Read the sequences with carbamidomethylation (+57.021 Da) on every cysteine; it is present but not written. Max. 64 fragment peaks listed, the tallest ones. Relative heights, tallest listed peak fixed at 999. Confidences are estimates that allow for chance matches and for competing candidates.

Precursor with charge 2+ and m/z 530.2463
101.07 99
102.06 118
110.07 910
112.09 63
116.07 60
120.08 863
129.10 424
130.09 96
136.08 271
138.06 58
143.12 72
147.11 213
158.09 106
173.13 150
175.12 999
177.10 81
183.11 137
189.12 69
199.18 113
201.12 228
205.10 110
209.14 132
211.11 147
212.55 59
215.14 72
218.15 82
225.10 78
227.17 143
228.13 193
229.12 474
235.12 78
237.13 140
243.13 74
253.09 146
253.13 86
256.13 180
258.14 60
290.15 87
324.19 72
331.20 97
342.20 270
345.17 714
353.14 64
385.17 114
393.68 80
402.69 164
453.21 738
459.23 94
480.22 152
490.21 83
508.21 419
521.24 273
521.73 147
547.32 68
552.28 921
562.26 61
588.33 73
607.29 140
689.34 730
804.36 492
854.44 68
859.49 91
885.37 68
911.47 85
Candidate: (fo)-NLDHVYDR
Confidence in the match: 85%
Runners-up: something else 15%
Mods: formylation on the N-terminus
Elemental formula: C45H66N14O16
Theoretical neutral mass: 1058.4781 Da
Share of listed intensity explained: 68%
Backbone bonds with an ion: 7 of 7
Neutral mass: 1058.478 Da
Residues the ladder does not order: none
Fragment assignments: 110.07 = immonium H; 112.09 = immonium R-NH3; 136.08 = immonium Y; 158.09 = y1-NH3+; 175.12 = y1+; 201.12 = internal LD-CO; 209.14 = internal HV-CO; 225.10 = internal DH-CO; 228.13 = a2+; 229.12 = internal LD; 237.13 = internal HV; 253.09 = internal DH; 256.13 = b2+; 290.15 = y2+; 345.17 = y5++; 353.14 = b3-H2O+; 393.68 = y6-H2O++; 402.69 = y6++; 453.21 = y3+; 459.23 = y7++; 480.22 = a4+; 490.21 = b4-H2O+; 508.21 = b4+; 521.24 = precursor-H2O++; 521.73 = precursor-NH3++; 552.28 = y4+; 607.29 = b5+; 689.34 = y5+; 804.36 = y6+; 885.37 = b7+

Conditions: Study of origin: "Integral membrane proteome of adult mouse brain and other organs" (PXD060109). The biological material was derived from Mus musculus. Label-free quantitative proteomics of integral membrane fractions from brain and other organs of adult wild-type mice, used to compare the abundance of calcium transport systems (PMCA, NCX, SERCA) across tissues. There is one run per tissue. Sample conditions: genotype: wild type; material: spleen; extract: integral membrane fraction (carbonate-extracted); time: adult. Digestion: trypsin.